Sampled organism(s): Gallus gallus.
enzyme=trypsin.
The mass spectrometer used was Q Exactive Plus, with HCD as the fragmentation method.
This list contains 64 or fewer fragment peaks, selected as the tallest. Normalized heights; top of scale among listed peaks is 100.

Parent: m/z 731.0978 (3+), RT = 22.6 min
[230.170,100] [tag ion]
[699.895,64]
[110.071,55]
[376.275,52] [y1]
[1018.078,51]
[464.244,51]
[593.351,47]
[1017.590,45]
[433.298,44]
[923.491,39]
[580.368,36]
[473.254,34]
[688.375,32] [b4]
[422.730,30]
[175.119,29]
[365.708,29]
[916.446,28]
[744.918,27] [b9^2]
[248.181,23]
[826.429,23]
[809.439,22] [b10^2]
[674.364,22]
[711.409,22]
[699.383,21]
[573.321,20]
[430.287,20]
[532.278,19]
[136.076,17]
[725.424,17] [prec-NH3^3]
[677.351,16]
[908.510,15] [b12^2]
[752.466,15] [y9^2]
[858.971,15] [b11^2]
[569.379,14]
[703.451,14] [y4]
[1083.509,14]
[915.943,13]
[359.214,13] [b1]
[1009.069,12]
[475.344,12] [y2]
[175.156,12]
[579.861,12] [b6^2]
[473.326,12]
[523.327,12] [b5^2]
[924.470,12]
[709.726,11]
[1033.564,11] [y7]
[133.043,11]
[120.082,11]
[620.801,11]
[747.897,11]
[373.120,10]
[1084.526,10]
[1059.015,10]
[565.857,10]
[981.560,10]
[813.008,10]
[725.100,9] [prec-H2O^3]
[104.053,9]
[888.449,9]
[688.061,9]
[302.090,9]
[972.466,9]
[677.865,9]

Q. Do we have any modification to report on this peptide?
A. Yes; a TMT 6/10/11-plex tag on the N-terminus, a TMT 6/10/11-plex tag on K5 and a TMT 6/10/11-plex tag on K13.

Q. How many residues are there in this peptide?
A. A total of 13 residues.

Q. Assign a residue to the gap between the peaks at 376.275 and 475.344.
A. Taking the difference yields 99.069, in agreement with valine (V), residue mass 99.068.

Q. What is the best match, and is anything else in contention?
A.
1. (tmt)-EITDK(tmt)ITNDEVVK(tmt) (confident)

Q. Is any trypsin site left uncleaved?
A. 1 missed, following K5.

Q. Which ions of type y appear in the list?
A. y1, y2, y4, y7 and y9.

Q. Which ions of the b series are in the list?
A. b1, b4, b5, b6, b9, b10, b11 and b12.